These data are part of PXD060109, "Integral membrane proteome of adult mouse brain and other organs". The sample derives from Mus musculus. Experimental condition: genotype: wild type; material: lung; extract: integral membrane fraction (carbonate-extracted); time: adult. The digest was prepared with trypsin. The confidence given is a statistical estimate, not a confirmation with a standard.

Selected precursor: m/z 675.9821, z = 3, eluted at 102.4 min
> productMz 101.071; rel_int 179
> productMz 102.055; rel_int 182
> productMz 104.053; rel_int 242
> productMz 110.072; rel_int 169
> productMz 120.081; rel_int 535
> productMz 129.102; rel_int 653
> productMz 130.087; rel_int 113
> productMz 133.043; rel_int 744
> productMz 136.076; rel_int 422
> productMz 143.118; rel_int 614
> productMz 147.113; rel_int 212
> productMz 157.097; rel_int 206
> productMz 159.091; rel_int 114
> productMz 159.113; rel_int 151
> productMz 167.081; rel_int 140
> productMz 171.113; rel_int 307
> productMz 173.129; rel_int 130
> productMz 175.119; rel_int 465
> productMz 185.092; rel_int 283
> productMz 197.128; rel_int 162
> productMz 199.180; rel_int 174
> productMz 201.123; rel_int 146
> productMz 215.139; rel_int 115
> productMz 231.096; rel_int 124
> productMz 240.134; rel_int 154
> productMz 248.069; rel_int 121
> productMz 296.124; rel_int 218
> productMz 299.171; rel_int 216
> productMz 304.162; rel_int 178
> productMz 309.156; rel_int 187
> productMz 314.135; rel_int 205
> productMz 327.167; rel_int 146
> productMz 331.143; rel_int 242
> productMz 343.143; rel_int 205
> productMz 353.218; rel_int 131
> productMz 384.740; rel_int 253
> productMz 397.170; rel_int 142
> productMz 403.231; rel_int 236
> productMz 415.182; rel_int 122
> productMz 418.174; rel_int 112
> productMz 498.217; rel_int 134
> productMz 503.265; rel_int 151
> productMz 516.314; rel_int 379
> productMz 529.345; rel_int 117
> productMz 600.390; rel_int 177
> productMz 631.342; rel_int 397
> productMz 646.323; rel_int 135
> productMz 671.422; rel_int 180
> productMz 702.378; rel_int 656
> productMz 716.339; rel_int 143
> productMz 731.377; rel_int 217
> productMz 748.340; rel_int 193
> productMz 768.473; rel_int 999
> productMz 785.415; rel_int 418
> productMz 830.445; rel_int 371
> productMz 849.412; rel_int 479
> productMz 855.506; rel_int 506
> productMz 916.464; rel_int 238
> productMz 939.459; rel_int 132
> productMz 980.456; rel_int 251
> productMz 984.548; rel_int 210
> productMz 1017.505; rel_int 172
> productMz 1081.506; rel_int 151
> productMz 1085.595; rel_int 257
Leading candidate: GLC[+57.0215]SLPSETTMM[+15.9949]ADIVER
Chance of being right: 0.98
Mods: carbamidomethylation on C3 and oxidation on M12 | Molecular formula: C82H140N22O31S3 | Monoisotopic mass: 2024.9217 Da | Share of listed intensity explained: 43% | Protein: Dimethylaniline monooxygenase [N-oxide-forming] 2 (Fmo2, Q8K2I3) | Neutral mass: 2024.924 Da | Order not fixed by the main ion series: G1-L2, P6-T9
Ions assigned:
102.055,E immonium
104.053,M immonium
133.043,C(cam) immonium
143.118,a2
171.113,b2
175.119,y1
296.124,int. PSE-H2O
304.162,y2
314.135,int. PSE
331.143,b3
403.231,y3
415.182,int. PSET
418.174,b4
516.314,y4
631.342,y5
702.378,y6
716.339,y13-CH4SO²⁺
748.340,y13²⁺
785.415,y7-CH4SO
849.412,y7
980.456,y8
1017.505,y9-CH4SO
1081.506,y9
Further peaks fit a co-eluting peptide: ALKEASMVITESPAALQLR/3 at m/z 676.71, with y4 529.345, y6 671.422, b7 731.377, y7 768.473, b8 830.445, y8 855.506, y9 984.548, y10 1085.595